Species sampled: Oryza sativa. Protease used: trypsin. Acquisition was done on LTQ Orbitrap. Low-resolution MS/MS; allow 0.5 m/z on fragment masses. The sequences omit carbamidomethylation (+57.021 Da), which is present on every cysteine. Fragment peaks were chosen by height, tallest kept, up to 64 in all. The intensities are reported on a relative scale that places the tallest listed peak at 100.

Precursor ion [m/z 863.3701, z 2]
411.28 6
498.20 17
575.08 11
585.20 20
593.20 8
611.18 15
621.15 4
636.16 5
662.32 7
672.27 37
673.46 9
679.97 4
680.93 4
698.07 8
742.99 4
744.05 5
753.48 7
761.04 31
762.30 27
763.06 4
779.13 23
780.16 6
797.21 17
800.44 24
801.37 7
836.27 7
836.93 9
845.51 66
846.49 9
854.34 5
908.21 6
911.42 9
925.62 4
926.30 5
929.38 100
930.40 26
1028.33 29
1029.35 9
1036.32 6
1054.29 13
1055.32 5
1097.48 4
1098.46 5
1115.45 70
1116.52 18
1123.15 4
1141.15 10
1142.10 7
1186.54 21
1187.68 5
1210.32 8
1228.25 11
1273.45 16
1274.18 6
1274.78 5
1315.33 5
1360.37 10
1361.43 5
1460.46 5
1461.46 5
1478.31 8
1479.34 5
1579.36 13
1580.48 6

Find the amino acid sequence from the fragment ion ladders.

The precursor at m/z 863.3701 with charge 2+ has a neutral mass of 1724.726 Da.

y series from the C-terminal end, starting value H2O + H+ (19.018):
y? 411.28: +392.26 = an unresolved gap
y? 498.20: +86.92 = S
y? 585.20: +87.00 = S
y? 672.27: +87.07 = S
y? 800.44: +128.17 = K/Q
y? 929.38: +128.94 = E
y? 1028.33: +98.95 = V
y? 1115.45: +87.12 = S
y? 1186.54: +71.09 = A
y? 1273.45: +86.91 = S
y? 1360.37: +86.92 = S
Gap from the last y ion to MH+: 365.36 = an unresolved gap

b series, read from the N-terminus, starting from a proton (1.007):
b? 611.18: +610.17 = an unresolved gap
b? 698.07: +86.89 = S
b? 797.21: +99.14 = V
b? 926.30: +129.09 = E
b? 1054.29: +127.99 = K/Q
b? 1141.15: +86.86 = S
b? 1228.25: +87.10 = S
b? 1315.33: +87.08 = S
b? 1478.31: +162.98 = Y
b? 1579.36: +101.05 = T
MH+ - H2O - last b ion: 128.36 = K/Q

Partial sequence: [365.36 Da]SSASVE(K/Q)SSSYT(K/Q).

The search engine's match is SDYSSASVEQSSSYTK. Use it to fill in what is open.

The gap of 365.36 is SDY, calculated 365.122.
The peptide's calculated mass is 1724.738 Da.

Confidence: confident, 99%
Fragment annotation: 411.28 -> y3, 498.20 -> y4, 585.20 -> y5, 593.20 -> b6-H2O, 611.18 -> b6, 672.27 -> y6, 673.46 -> y6 isotope, 698.07 -> b7, 762.30 -> y14^2+, 779.13 -> b8-H2O, 780.16 -> b8-H2O isotope, 797.21 -> b8, 800.44 -> y7, 801.37 -> y7 isotope, 854.34 -> precursor-H2O^2+, 908.21 -> b9-H2O, 911.42 -> y8-H2O, 926.30 -> b9, 929.38 -> y8, 930.40 -> y8 isotope, 1028.33 -> y9, 1029.35 -> y9 isotope, 1036.32 -> b10-H2O, 1054.29 -> b10, 1055.32 -> b10 isotope, 1097.48 -> y10-H2O, 1098.46 -> y10-NH3, 1115.45 -> y10, 1116.52 -> y10 isotope, 1141.15 -> b11, 1142.10 -> b11 isotope, 1186.54 -> y11, 1187.68 -> y11 isotope, 1210.32 -> b12-H2O, 1228.25 -> b12, 1273.45 -> y12, 1315.33 -> b13, 1360.37 -> y13, 1361.43 -> y13 isotope, 1460.46 -> b14-H2O, 1478.31 -> b14, 1479.34 -> b14 isotope, 1579.36 -> b15, 1580.48 -> b15 isotope